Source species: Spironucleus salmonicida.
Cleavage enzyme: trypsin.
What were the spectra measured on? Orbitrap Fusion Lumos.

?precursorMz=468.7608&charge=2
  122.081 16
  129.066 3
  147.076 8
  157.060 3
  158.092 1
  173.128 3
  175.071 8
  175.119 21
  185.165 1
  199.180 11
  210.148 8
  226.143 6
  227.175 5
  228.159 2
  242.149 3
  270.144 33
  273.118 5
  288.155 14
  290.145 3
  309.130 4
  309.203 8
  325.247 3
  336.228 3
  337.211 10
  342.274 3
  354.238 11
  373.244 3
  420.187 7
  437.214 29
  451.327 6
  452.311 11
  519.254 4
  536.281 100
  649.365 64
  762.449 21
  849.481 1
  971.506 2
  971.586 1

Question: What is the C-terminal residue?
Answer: Arginine, symbol R.

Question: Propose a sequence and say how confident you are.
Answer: SSLIVFDR, firm, 99%

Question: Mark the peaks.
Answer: 147.08 is a2, 157.06 is b2-H2O, 158.09 is y1-NH3, 175.07 is b2, 175.12 is y1, 199.18 is int. LI-CO, 227.18 is int. LI, 270.14 is b3-H2O, 273.12 is y2-NH3, 288.16 is b3, 290.15 is y2, 420.19 is y3-NH3, 437.21 is y3, 519.25 is y4-NH3, 536.28 is y4, 649.37 is y5, 762.45 is y6, 849.48 is y7

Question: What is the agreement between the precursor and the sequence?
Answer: m/z (calc) = 468.7611; error = -0.6 ppm.